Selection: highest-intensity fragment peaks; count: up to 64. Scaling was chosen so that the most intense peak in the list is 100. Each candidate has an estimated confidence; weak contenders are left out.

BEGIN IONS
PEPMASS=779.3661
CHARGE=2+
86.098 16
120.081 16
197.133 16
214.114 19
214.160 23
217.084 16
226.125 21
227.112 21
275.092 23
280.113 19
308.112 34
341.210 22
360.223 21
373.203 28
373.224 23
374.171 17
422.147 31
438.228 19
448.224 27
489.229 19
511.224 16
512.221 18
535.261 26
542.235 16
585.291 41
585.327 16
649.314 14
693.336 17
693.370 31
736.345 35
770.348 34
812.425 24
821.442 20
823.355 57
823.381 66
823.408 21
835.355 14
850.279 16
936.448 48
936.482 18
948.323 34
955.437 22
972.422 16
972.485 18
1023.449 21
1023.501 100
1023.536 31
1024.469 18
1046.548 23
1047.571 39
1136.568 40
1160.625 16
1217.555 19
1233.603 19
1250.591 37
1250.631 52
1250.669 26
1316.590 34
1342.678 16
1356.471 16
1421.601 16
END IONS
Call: FC(cam)NLSLSSNSLC(cam)R - 99%
Modified residues: carbamidomethylation on C2 and carbamidomethylation on C12 | Formula: C63H104N20O22S2 | Theoretical neutral mass: 1556.7075 Da | Precursor mass error: +6.5 ppm | Bonds covered: 8 of 12 | Protein match: eIF-2-alpha kinase GCN2 (EIF2AK4, Q9P2K8) | Location: 1244-1256 | Taxon: Homo sapiens | Neutral mass: 1556.718 Da | Stretches of unproven order: F1-C2, S10-R13
Fragment matches:
* 86.098 = Imm-L/I
* 120.081 = Imm-F
* 280.113 = a_2
* 308.112 = b_2
* 422.147 = b_3
* 535.261 = y_4
* 649.314 = y_5
* 736.345 = y_6
* 770.348 = p-H2O++
* 823.381 = y_7
* 936.448 = y_8
* 1023.449 = b_9
* 1023.501 = y_9
* 1136.568 = y_10
* 1233.603 = y_11-NH3
* 1250.631 = y_11

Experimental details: Sample origin: Homo sapiens. Tryptic digest of 4 µg cell lysate injected directly on a 2 m, 100 µm i.d. monolithic silica C18 capillary column; 8 h gradient at 500 nL/min; TripleTOF 5600; UniProt search, 1% FDR. Proteins were proteolysed with trypsin. Spectra were acquired on TripleTOF 5600.